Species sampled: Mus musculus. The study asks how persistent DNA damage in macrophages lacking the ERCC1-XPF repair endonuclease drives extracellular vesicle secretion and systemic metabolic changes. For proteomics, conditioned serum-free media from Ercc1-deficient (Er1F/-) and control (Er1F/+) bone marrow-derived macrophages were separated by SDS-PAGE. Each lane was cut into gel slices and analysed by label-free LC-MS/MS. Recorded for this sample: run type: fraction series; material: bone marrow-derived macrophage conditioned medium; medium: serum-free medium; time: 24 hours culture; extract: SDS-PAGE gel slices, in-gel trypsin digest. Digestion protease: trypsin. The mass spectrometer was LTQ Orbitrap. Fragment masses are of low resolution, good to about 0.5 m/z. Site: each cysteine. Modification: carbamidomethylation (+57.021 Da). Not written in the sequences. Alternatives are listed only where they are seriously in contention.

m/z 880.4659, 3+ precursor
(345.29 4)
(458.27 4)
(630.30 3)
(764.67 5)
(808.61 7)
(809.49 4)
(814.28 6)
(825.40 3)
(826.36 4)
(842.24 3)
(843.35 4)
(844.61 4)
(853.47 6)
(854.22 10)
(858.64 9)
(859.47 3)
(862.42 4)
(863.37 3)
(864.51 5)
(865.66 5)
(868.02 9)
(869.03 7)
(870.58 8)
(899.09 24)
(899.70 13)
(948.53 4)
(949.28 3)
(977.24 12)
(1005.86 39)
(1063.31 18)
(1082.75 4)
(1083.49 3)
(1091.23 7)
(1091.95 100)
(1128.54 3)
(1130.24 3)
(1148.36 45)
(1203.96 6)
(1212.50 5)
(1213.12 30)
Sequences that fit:
1. TNELGDGGVGLVLQGLQNPTCKIQK, probable
Mods: only the fixed ones
Bonds covered: 11 of 24
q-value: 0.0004
Protein: Ribonuclease inhibitor (Rnh1, Q91VI7)
Location: 60-84
Stretches of unproven order: T1-N2, L13-K25
Peak annotations:
(345.29 4) <b3>
(458.27 4) <b4>
(630.30 3) <b6>
(764.67 5) <y13++>
(808.61 7) <none>
(809.49 4) <none>
(814.28 6) <y14++>
(825.40 3) <b9-H2O>
(826.36 4) <none>
(842.24 3) <none>
(843.35 4) <b9>
(844.61 4) <none>
(853.47 6) <none>
(854.22 10) <none>
(858.64 9) <none>
(859.47 3) <none>
(862.42 4) <none>
(863.37 3) <none>
(864.51 5) <none>
(865.66 5) <none>
(868.02 9) <none>
(869.03 7) <none>
(870.58 8) <y15++>
(899.09 24) <y16++>
(899.70 13) <none>
(948.53 4) <y17++>
(949.28 3) <none>
(977.24 12) <y18++>
(1005.86 39) <y19++>
(1063.31 18) <y20++>
(1082.75 4) <none>
(1083.49 3) <none>
(1091.23 7) <none>
(1091.95 100) <y21++>
(1128.54 3) <none>
(1130.24 3) <none>
(1148.36 45) <y22++>
(1203.96 6) <none>
(1212.50 5) <none>
(1213.12 30) <y23++>